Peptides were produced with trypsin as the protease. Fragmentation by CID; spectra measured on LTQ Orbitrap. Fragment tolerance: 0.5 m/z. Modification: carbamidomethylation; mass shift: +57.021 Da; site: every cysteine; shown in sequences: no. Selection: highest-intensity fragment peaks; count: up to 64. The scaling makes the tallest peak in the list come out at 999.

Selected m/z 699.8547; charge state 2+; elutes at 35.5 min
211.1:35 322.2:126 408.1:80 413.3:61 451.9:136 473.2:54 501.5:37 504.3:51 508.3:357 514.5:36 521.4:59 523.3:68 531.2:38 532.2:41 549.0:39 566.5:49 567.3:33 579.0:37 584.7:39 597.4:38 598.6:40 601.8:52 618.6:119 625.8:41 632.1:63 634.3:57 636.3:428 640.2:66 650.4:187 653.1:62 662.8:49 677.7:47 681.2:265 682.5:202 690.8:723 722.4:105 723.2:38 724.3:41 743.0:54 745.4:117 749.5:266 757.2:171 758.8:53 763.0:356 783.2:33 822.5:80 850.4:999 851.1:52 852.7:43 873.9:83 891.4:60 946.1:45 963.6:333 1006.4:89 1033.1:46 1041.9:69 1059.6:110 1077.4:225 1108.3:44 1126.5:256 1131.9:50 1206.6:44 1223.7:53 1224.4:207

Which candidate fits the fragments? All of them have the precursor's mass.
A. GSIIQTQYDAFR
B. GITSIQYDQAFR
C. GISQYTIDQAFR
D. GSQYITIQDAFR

Candidate D, GSQYITIQDAFR.

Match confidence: 99%
Matched peaks: y7 (850.4) | prec-18^2 (690.8) | y5 (636.3) | y4 (508.3) | y8 (963.6) | y6 (749.5) | y9 (1126.5) | b10 (1077.4) | b11 (1224.4) | b6 (650.4) | y2 (322.2) | b7-18 (745.4) | b10-18 (1059.6) | b9 (1006.4) | a4 (408.1) | b6-18 (632.1) | b8 (891.4) | b11-18 (1206.6) | b5-17 (532.2) | b5-18 (531.2)